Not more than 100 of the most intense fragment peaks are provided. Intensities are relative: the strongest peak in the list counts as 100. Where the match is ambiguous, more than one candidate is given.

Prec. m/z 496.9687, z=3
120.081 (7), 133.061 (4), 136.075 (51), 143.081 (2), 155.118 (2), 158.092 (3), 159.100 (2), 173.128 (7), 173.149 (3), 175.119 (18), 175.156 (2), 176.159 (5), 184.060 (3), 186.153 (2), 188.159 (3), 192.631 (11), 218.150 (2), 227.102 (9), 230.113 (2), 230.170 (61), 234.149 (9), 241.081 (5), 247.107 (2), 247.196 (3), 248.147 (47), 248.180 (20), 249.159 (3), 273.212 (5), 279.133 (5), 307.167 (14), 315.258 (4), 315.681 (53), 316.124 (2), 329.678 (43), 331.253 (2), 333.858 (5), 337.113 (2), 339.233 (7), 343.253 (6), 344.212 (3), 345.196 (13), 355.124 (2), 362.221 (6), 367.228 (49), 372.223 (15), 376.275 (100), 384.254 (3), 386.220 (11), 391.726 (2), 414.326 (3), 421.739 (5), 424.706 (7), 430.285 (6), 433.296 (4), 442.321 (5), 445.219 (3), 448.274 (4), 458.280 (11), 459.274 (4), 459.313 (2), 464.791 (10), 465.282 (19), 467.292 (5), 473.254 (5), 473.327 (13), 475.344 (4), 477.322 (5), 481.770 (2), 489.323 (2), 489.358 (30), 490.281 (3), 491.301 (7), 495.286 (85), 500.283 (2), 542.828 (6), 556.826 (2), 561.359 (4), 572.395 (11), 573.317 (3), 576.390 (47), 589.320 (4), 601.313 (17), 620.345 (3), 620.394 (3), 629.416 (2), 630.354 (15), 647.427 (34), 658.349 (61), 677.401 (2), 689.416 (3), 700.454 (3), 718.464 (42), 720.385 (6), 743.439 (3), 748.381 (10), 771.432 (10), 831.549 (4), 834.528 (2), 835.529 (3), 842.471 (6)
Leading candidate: [TMT6plex]-HQYIAASIK[TMT6plex] 99%
Mods: a TMT 6/10/11-plex tag on the N-terminus and a TMT 6/10/11-plex tag on K9
Chemical formula: C63[13C]8H115N15[15N]2O17
Calculated mass: 1487.8866 Da
Precursor mass error: -1.6 ppm
Intensity explained: 61%
Protein: Axotactin (axo, M9PE65)
Protein's organism: Drosophila melanogaster
Observed mass: 1487.884 Da
Marked peaks:
Imm-Y: 136.075
int. AA: 143.081
int. AAS: 230.113
intact tag: 230.170
b2²⁺: 248.147
b3²⁺: 329.678
a1: 339.233
b1: 367.228
y1: 376.275
b4²⁺: 386.220
b5²⁺: 421.739
a2: 467.292
y2: 489.358
b2: 495.286
y3: 576.390
y4-H2O: 629.416
a3: 630.354
y4: 647.427
b3: 658.349
y5-H2O: 700.454
y5: 718.464
a4: 743.439
b4: 771.432
y6: 831.549
b5: 842.471

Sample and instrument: Sampled organism(s): Drosophila melanogaster. Sample conditions: run type: fraction series; strain: w1118; material: thorax (skeletal muscle), male; mixed conditions: age 1 week and 8 weeks; fraction: 2. Proteins were proteolysed with trypsin. Which instrument and fragmentation? Orbitrap Fusion and HCD.